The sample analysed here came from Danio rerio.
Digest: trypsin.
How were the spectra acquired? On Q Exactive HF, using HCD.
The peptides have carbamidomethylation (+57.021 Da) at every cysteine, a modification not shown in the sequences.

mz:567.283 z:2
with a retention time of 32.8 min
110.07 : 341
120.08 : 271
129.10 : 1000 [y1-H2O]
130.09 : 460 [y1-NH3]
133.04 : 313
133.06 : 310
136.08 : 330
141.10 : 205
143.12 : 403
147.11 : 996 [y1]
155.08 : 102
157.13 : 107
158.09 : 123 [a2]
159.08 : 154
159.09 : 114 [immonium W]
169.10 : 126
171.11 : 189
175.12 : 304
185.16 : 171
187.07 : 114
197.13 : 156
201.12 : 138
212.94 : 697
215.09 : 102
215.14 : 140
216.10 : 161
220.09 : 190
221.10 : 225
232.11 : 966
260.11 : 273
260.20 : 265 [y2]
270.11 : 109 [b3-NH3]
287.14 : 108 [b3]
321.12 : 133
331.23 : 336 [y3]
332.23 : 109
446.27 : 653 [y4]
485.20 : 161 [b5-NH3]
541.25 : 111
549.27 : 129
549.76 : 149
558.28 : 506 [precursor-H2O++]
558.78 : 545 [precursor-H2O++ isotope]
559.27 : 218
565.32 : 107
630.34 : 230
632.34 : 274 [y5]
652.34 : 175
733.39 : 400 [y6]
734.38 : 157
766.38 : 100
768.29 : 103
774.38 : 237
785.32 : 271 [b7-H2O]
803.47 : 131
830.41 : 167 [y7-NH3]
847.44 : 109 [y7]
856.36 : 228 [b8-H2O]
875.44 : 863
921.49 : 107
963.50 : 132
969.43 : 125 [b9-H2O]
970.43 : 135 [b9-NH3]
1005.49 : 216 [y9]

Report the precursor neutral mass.
Computed: 1132.551 Da. Method: (m/z − 1.00728) × 2.

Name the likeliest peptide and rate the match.
QGTNTWDALK, firm, 99%

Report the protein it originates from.
Collagen alpha-6(VI) chain isoform X1 (LOC100535278, A0AC58H351), residues 1467 to 1476.

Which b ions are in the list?
b3.

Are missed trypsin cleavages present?
None.

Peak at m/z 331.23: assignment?
m/z 331.23 = y3; the last 3 residues (ALK), charge 1+.